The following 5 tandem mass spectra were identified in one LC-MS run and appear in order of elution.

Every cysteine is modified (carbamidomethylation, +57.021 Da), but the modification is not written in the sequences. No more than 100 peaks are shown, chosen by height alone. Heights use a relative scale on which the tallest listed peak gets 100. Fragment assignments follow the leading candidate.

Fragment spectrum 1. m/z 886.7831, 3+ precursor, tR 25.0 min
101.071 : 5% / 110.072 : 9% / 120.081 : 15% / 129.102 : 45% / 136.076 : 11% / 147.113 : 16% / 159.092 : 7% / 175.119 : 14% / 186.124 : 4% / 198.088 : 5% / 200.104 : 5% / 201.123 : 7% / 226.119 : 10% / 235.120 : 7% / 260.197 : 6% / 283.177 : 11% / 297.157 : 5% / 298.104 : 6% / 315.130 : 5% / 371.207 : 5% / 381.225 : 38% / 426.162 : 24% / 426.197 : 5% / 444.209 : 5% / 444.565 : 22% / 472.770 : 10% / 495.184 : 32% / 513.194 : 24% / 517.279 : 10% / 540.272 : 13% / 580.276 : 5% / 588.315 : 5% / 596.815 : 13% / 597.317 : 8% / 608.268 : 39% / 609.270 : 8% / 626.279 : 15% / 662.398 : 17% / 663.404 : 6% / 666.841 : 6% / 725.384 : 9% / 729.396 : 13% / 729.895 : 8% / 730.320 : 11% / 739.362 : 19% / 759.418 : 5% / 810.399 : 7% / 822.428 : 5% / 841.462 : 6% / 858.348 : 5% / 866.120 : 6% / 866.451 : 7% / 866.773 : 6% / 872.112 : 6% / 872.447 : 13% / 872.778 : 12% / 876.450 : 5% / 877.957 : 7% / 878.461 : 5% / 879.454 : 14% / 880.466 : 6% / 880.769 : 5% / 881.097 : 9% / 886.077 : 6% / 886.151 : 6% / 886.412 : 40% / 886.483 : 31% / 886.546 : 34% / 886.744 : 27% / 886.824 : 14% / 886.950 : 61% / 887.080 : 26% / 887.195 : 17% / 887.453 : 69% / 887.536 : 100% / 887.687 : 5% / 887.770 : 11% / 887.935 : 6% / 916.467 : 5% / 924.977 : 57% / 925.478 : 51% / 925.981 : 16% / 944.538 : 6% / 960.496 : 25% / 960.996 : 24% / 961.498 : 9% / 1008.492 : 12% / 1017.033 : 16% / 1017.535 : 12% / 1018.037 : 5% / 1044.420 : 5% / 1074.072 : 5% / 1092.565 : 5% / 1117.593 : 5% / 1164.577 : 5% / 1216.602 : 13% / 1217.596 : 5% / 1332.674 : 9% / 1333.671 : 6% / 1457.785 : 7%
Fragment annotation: 147.113 is y1 | 381.225 is y3 | 283.177 is y5^2+ | 662.398 is y6 | 822.428 is y7 | 879.454 is y8 | 1008.492 is y9 | 1164.577 is y11 | 1332.674 is y13 | 666.841 is y13^2+ | 876.450 is y17^2+ | 924.977 is y18^2+ | 960.496 is y19^2+ | 1017.033 is y20^2+ | 298.104 is b3 | 426.162 is b4 | 513.194 is b5 | 626.279 is b6 | 739.362 is b7 | 810.399 is b8 | 1092.565 is b11 | 129.102 is y1-H2O | 916.467 is y18-NH3^2+ | 495.184 is b5-H2O | 608.268 is b6-H2O | 186.124 is GK internal | 200.104 is AQ internal | 201.123 is SL internal | 226.119 is APG internal | 235.120 is PH internal | 315.130 is DAQ internal | 517.279 is PGKFS internal | 101.071 is immonium Q | 110.072 is immonium H | 120.081 is immonium F | 609.270 is b6-H2O M+1 | 663.404 is y6 M+1 | 925.478 is y18^2+ M+1 | 925.981 is y18^2+ M+2 | 960.996 is y19^2+ M+1 | 961.498 is y19^2+ M+2 | 1017.535 is y20^2+ M+1 | 1018.037 is y20^2+ M+2 | 1333.671 is y13 M+1
Best candidate: (-17.03)-QDAQSLLAPGKFSPAGVEGCPALPHK, 99%
Intensity explained: 46%; Precursor neutral mass: 2657.327 Da

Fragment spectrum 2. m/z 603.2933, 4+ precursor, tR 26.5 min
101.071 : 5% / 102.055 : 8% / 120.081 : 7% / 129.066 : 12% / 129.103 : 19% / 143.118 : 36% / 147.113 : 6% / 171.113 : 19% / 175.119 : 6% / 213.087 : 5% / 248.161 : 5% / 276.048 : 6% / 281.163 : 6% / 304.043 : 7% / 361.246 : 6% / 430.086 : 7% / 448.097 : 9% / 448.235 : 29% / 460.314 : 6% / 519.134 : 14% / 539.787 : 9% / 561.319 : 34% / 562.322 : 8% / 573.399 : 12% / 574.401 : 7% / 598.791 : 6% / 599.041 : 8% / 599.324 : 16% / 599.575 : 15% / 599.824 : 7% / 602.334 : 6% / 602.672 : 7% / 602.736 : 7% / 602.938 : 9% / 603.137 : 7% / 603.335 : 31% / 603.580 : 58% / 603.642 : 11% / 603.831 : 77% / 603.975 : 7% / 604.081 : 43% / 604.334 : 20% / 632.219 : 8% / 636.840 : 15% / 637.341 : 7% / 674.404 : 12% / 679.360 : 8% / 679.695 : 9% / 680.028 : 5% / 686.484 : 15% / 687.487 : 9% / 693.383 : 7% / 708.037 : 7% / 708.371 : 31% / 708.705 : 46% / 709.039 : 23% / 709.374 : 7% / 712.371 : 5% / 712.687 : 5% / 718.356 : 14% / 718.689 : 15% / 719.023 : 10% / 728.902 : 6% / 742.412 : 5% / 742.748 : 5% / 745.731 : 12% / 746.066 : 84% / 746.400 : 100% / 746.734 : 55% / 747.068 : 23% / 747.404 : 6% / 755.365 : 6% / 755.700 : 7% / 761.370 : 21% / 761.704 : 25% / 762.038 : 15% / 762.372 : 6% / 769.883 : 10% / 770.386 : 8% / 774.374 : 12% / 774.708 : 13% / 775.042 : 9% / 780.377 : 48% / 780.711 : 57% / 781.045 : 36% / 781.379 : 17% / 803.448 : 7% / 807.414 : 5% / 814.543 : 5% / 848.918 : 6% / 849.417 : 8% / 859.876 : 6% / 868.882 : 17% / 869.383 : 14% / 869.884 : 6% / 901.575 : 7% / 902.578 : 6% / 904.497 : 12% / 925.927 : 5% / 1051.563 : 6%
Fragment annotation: 175.119 is y1 | 448.235 is y3 | 561.319 is y4 | 281.163 is y4^2+ | 674.404 is y5 | 803.448 is y6 | 904.497 is y7 | 1051.563 is y8 | 712.371 is y11^2+ | 769.883 is y12^2+ | 848.918 is y14^2+ | 718.356 is y17^3+ | 761.370 is y18^3+ | 780.377 is y19^3+ | 129.066 is b2 | 868.882 is b15^2+ | 859.876 is b15-H2O^2+ | 101.071 is a2 | 598.791 is prec-H2O^4+ | 599.041 is prec-NH3^4+ | 102.055 is immonium E | 120.081 is immonium F | 562.322 is y4 M+1 | 718.689 is y17^3+ M+1 | 719.023 is y17^3+ M+2 | 761.704 is y18^3+ M+1 | 762.038 is y18^3+ M+2 | 762.372 is y18^3+ M+3 | 770.386 is y12^2+ M+1 | 780.711 is y19^3+ M+1 | 781.045 is y19^3+ M+2 | 781.379 is y19^3+ M+3 | 849.417 is y14^2+ M+1 | 869.383 is b15^2+ M+1 | 869.884 is b15^2+ M+2
Best candidate: AGENRWGTDEDKFTEILCLR, 99%
Intensity explained: 32%; Precursor neutral mass: 2409.144 Da

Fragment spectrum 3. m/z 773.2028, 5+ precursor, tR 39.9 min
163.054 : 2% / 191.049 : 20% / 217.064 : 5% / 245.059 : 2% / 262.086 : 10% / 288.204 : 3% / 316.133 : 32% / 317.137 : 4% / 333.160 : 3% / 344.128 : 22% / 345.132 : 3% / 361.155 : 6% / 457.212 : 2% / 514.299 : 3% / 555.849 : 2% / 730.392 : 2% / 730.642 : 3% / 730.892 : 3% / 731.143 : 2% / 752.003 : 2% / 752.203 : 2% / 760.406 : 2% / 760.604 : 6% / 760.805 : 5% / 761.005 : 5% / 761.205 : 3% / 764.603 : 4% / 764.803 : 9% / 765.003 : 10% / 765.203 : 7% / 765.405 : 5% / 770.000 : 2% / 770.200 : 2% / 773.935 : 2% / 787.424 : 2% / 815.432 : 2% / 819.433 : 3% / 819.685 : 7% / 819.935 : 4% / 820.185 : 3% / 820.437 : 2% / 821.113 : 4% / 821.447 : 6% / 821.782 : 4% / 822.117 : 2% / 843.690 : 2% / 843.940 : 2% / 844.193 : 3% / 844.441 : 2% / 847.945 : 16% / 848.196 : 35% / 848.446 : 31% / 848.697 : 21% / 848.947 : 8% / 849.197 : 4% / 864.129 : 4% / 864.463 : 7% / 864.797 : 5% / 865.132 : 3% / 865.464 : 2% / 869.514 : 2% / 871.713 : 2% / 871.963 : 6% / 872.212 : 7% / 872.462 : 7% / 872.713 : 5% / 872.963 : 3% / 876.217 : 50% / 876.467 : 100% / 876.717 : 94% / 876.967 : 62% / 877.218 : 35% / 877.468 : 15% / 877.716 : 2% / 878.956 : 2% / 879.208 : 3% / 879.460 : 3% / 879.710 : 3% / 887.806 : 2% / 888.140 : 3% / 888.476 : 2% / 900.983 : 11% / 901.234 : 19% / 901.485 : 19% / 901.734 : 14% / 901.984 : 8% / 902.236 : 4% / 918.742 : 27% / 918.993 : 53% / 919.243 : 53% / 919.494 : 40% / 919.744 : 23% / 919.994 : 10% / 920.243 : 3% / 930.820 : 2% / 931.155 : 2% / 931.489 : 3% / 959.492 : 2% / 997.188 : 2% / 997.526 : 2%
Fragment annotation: 288.204 is y2 | 514.299 is y4 | 869.514 is y7 | 555.849 is y9^2+ | 821.113 is y21^3+ | 864.129 is y22^3+ | 887.806 is y23^3+ | 930.820 is y24^3+ | 191.049 is b1 | 262.086 is b2 | 361.155 is b3 | 163.054 is a1 | 333.160 is a3 | 760.406 is prec-CH4SO^5+ | 760.604 is prec-CH4SO^5+ M+1 | 760.805 is prec-CH4SO^5+ M+2 | 761.005 is prec-CH4SO^5+ M+3 | 821.447 is y21^3+ M+1 | 821.782 is y21^3+ M+2 | 822.117 is y21^3+ M+3 | 864.463 is y22^3+ M+1 | 864.797 is y22^3+ M+2 | 865.132 is y22^3+ M+3 | 888.140 is y23^3+ M+1 | 888.476 is y23^3+ M+2 | 931.155 is y24^3+ M+1 | 931.489 is y24^3+ M+2
Best candidate: (+43.01)-M(+15.99)AVLNEQVKEAEGSSAEYKKEIEELKELLPEIR, 90%
Intensity explained: 11%; Precursor neutral mass: 3860.978 Da

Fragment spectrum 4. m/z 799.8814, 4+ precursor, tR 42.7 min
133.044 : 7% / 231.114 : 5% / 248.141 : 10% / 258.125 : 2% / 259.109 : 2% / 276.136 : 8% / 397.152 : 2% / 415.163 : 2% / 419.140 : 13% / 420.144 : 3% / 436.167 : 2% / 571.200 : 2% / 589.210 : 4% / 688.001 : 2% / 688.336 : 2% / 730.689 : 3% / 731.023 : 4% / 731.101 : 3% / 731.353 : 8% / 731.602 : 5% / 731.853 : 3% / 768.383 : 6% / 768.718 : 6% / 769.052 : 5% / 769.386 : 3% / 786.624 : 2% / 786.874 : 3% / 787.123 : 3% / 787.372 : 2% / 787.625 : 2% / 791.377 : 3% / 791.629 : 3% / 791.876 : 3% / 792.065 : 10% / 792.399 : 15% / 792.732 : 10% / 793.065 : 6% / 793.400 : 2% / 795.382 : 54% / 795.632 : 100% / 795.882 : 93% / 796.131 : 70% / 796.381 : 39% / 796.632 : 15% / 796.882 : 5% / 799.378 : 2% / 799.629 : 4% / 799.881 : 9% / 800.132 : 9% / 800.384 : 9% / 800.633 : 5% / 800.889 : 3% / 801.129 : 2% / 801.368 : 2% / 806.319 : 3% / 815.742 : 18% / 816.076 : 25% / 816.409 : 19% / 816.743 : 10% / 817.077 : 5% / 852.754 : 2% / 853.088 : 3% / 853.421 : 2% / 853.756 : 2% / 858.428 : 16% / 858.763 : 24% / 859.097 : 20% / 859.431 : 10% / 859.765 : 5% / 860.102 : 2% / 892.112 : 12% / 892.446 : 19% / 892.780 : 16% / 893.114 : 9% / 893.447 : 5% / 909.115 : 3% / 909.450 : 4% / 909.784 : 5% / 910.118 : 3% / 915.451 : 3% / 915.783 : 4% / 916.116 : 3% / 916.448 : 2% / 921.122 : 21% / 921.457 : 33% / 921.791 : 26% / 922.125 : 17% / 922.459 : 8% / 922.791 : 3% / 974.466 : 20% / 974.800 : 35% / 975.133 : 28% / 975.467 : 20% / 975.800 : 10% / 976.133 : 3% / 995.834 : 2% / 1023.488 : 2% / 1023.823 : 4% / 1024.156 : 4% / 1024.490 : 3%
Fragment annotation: 688.001 is y17^3+ | 730.689 is y18^3+ | 768.383 is y19^3+ | 792.065 is y20^3+ | 815.742 is y21^3+ | 858.428 is y22^3+ | 892.112 is y23^3+ | 921.122 is y24^3+ | 974.466 is y25^3+ | 731.101 is y25^4+ | 1023.488 is y26^3+ | 276.136 is b2 | 436.167 is b3 | 258.125 is b2-H2O | 259.109 is b2-NH3 | 419.140 is b3-NH3 | 806.319 is b7-NH3 | 248.141 is a2 | 795.382 is prec-H2O^4+ | 795.632 is prec-NH3^4+ | 799.881 is prec^4+ | 133.044 is immonium C(cam) | 420.144 is b3-NH3 M+1 | 688.336 is y17^3+ M+1 | 731.023 is y18^3+ M+1 | 731.353 is y25^4+ M+1 | 731.602 is y25^4+ M+2 | 731.853 is y25^4+ M+3 | 768.718 is y19^3+ M+1 | 769.052 is y19^3+ M+2 | 769.386 is y19^3+ M+3 | 792.399 is y20^3+ M+1 | 792.732 is y20^3+ M+2 | 793.065 is y20^3+ M+3 | 795.882 is prec-NH3^4+ M+1 | 796.131 is prec-NH3^4+ M+2 | 796.381 is prec-NH3^4+ M+3 | 800.132 is prec^4+ M+1 | 800.384 is prec^4+ M+2 | 800.633 is prec^4+ M+3 | 816.076 is y21^3+ M+1 | 816.409 is y21^3+ M+2 | 816.743 is y21^3+ M+3 | 858.763 is y22^3+ M+1 | 859.097 is y22^3+ M+2 | 859.431 is y22^3+ M+3 | 892.446 is y23^3+ M+1 | 892.780 is y23^3+ M+2 | 893.114 is y23^3+ M+3 | 921.457 is y24^3+ M+1 | 921.791 is y24^3+ M+2 | 922.125 is y24^3+ M+3 | 974.800 is y25^3+ M+1 | 975.133 is y25^3+ M+2 | 975.467 is y25^3+ M+3 | 1023.823 is y26^3+ M+1 | 1024.156 is y26^3+ M+2 | 1024.490 is y26^3+ M+3
Best candidate: QFCSTQAALQAMEREAEQMGNELERLR, 90%
Intensity explained: 86%; Precursor neutral mass: 3195.496 Da

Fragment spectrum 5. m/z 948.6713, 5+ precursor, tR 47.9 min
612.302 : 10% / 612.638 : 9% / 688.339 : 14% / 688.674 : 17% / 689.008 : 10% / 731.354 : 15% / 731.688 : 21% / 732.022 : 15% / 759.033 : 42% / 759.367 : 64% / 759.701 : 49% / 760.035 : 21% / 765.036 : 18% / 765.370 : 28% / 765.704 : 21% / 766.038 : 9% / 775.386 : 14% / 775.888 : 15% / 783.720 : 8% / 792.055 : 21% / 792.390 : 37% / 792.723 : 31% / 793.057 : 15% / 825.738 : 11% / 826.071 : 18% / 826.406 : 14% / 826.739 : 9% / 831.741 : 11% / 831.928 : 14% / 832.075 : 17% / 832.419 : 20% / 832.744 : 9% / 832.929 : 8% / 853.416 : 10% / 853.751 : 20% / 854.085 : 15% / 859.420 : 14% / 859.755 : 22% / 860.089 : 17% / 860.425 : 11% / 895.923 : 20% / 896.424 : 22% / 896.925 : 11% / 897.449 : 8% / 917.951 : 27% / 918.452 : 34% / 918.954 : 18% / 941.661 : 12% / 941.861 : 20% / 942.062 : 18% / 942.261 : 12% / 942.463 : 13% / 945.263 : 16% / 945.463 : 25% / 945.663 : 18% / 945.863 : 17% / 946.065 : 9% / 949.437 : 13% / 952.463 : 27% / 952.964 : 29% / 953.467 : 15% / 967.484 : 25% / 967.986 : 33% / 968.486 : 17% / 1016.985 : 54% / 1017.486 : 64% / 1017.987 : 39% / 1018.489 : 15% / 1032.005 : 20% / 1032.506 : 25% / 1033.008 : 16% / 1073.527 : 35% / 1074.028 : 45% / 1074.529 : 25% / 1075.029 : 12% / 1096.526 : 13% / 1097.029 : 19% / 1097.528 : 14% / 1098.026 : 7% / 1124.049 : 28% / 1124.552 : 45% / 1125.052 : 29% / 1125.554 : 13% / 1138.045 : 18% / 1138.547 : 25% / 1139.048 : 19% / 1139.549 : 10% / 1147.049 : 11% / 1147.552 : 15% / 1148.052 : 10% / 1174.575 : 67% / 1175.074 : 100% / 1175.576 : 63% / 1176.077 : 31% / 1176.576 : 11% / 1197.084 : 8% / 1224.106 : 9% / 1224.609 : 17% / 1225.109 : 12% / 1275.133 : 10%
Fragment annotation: 895.923 is y14^2+ | 952.463 is y15^2+ | 1016.985 is y16^2+ | 1073.527 is y17^2+ | 1124.049 is y18^2+ | 1174.575 is y19^2+ | 1224.106 is y20^2+ | 775.386 is b13^2+ | 831.928 is b14^2+ | 917.951 is b16^2+ | 612.302 is b16^3+ | 967.484 is b17^2+ | 1032.005 is b18^2+ | 688.339 is b18^3+ | 1096.526 is b19^2+ | 731.354 is b19^3+ | 1147.049 is b20^2+ | 765.036 is b20^3+ | 831.741 is b22^3+ | 765.370 is y12-NH3^2+ | 1138.045 is b20-H2O^2+ | 945.263 is prec-NH3^5+ | 612.638 is b16^3+ M+1 | 688.674 is b18^3+ M+1 | 689.008 is b18^3+ M+2 | 731.688 is b19^3+ M+1 | 732.022 is b19^3+ M+2 | 775.888 is b13^2+ M+1 | 832.075 is b22^3+ M+1 | 896.424 is y14^2+ M+1 | 896.925 is y14^2+ M+2 | 918.452 is b16^2+ M+1 | 918.954 is b16^2+ M+2 | 945.463 is prec-NH3^5+ M+1 | 945.663 is prec-NH3^5+ M+2 | 945.863 is prec-NH3^5+ M+3 | 952.964 is y15^2+ M+1 | 953.467 is y15^2+ M+2 | 967.986 is b17^2+ M+1 | 968.486 is b17^2+ M+2 | 1017.486 is y16^2+ M+1 | 1017.987 is y16^2+ M+2 | 1018.489 is y16^2+ M+3 | 1032.506 is b18^2+ M+1 | 1033.008 is b18^2+ M+2 | 1074.028 is y17^2+ M+1 | 1074.529 is y17^2+ M+2 | 1075.029 is y17^2+ M+3 | 1097.029 is b19^2+ M+1 | 1097.528 is b19^2+ M+2 | 1098.026 is b19^2+ M+3 | 1124.552 is y18^2+ M+1 | 1125.052 is y18^2+ M+2 | 1125.554 is y18^2+ M+3 | 1138.547 is b20-H2O^2+ M+1 | 1139.048 is b20-H2O^2+ M+2 | 1139.549 is b20-H2O^2+ M+3 | 1147.552 is b20^2+ M+1 | 1148.052 is b20^2+ M+2 | 1175.074 is y19^2+ M+1 | 1175.576 is y19^2+ M+2 | 1176.077 is y19^2+ M+3 | 1224.609 is y20^2+ M+1 | 1225.109 is y20^2+ M+2
Best candidate: GRLHAYDQHLNMILGDVEETVTTIEIDEETYEEIYKSTKR, 99%
Intensity explained: 70%; Precursor neutral mass: 4738.320 Da

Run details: Sample source (organism): Homo sapiens. Recorded for this sample: clinical group: histologically normal; time: fetal; material: ovary; extract: basic reversed-phase peptide fractionation; method: basic reversed-phase fractionation, LTQ Orbitrap Velos; fraction: 22. Proteins were digested with trypsin. Fragmentation: HCD.